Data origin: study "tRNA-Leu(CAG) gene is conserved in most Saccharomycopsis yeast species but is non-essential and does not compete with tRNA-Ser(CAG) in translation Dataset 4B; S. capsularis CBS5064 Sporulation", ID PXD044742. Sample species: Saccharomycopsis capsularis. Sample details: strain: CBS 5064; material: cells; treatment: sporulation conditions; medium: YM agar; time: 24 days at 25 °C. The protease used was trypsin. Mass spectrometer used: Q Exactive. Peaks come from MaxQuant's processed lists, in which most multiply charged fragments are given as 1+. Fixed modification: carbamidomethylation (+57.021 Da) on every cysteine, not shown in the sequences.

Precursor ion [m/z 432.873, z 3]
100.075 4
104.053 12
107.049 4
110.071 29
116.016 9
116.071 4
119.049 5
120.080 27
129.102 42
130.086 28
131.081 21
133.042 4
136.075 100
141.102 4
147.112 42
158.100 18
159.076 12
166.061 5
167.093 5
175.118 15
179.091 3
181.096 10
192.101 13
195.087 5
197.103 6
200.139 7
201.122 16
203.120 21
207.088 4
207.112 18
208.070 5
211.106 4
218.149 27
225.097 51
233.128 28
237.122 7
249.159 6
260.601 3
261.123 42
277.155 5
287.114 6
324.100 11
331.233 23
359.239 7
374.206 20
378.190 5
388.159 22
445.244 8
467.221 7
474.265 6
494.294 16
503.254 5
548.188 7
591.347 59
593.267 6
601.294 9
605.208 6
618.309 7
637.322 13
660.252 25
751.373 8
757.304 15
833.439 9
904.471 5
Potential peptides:
1. SHYCGTPYLAK [99%]
Formula: C58H85N15O17S; Monoisotopic mass: 1295.5969 Da; Backbone bonds with an ion: 9 of 10; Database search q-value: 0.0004; Order taken from the database: S1-H2
Annotated peaks:
- 136.075: imm Y
- 591.347: y5
- 225.097: b2
- 147.112: y1
- 261.123: int. PY
- 129.102: y1-H2O
- 110.071: imm H
- 130.086: y1-NH3
- 233.128: int. PY-CO
- 218.149: y2
- 331.233: y3
- 388.159: b3
- 131.081: int. GT-CO
- 374.206: int. PYL
- 494.294: y4
- 201.122: y2-NH3
- 159.076: int. GT
- 324.100: int. YC
- 445.244: int. PYLA
- 548.188: b4
- 200.139: y2-H2O
- 605.208: b5
- 249.159: int. YL-CO
- 197.103: a2
- 277.155: int. YL
- 207.088: b2-H2O
- 133.042: imm C(cam)